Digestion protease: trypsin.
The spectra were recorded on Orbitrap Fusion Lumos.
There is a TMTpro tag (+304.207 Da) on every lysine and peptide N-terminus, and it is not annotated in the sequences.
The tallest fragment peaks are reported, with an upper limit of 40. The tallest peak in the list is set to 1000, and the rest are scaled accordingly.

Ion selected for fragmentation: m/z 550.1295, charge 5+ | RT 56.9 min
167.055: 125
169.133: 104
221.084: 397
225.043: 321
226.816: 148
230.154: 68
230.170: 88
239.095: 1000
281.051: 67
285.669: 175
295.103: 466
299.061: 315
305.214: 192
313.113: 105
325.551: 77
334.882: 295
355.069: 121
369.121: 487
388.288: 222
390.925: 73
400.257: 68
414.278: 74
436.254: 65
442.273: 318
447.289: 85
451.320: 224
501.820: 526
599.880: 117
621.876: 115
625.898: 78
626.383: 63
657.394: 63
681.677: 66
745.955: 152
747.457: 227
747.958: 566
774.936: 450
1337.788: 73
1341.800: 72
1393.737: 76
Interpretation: not identified